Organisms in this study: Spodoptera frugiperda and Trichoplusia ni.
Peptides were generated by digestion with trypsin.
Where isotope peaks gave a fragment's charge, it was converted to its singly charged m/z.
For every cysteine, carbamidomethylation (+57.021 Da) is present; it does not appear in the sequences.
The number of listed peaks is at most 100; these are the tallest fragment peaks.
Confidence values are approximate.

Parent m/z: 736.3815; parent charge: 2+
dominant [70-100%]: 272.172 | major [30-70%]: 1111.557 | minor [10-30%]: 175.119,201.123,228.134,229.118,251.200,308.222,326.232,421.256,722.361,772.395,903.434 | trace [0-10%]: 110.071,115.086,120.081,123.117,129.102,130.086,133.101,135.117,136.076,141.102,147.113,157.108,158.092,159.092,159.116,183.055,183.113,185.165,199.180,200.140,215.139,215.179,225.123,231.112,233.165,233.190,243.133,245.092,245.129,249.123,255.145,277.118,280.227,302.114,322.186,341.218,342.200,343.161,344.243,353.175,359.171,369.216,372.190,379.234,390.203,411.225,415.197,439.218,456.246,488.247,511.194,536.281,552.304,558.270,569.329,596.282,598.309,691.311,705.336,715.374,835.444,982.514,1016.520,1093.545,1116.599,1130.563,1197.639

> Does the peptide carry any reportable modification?
None.

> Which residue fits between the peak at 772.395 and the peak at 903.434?
The gap equals 131.039 and corresponds to methionine (M), which has a residue mass of 131.040.

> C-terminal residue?
R = arginine.

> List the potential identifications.
DILNLMGNLTDPR 99%

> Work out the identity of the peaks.
y1	175.119
y2	272.172
y4	488.247
y6	715.374
y7	772.395
y8	903.434
y9	1016.520
y10	1130.563
b2	229.118
b3	342.200
b4	456.246
b5	569.329
y1-H2O	157.108
y1-NH3	158.092
y2-NH3	255.145
b4-NH3	439.218
b5-NH3	552.304
a2	201.123
internal-LN-CO	200.140
internal-LT	215.139
internal-LN	228.134
internal-ILN	341.218

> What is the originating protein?
SFRICE_027589 (LOC118273560, A0A2H1W8K4, Spodoptera frugiperda), residues 103 to 115.

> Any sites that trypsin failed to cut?
No missed sites.